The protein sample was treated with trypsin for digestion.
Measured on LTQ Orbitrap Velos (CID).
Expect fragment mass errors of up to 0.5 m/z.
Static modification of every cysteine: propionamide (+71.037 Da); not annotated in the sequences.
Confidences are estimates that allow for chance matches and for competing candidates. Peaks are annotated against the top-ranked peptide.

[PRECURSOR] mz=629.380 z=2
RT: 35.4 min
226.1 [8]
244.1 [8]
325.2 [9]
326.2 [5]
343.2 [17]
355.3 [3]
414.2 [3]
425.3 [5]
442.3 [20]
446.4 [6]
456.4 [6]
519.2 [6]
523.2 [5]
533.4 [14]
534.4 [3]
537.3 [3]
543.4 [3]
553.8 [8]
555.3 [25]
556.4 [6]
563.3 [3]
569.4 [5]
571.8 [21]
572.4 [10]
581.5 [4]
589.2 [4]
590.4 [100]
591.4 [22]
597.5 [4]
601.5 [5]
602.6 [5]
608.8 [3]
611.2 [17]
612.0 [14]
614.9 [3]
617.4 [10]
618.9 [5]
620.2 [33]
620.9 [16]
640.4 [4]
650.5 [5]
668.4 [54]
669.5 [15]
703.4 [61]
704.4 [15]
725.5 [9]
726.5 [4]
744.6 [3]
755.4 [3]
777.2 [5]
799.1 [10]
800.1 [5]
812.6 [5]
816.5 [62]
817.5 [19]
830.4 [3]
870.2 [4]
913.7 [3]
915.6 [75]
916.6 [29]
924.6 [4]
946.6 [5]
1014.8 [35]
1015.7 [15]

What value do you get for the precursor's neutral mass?
1256.745 Da, which is the difference m/z − 1.00728 multiplied by 2.

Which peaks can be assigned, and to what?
{"590.4": "y6", "915.6": "y9", "816.5": "y8", "703.4": "y7", "668.4": "b6", "1014.8": "y10", "620.2": "p-18^2+", "916.6": "y9 iso1", "555.3": "b5", "591.4": "y6 iso1", "571.8": "y11^2+", "442.3": "b4", "817.5": "y8 iso1", "343.2": "b3", "1015.7": "y10 iso1", "704.4": "y7 iso1", "669.5": "b6 iso1", "533.4": "y5", "725.5": "b7", "325.2": "b3-18", "244.1": "b2", "226.1": "b2-18", "556.4": "b5 iso1", "446.4": "y4", "650.5": "b6-18", "425.3": "b4-17", "812.6": "b8", "726.5": "b7 iso1", "913.7": "b9", "537.3": "b5-18", "414.2": "a4", "534.4": "y5 iso1"}

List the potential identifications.
DKVVLLGSTVAR 99%

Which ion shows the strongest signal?
Assignment for m/z 590.4: y6, i.e. the last 6 residues (GSTVAR), charge 1+.

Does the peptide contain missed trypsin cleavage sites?
The missed-cleavage count is 1, with no cut after K2.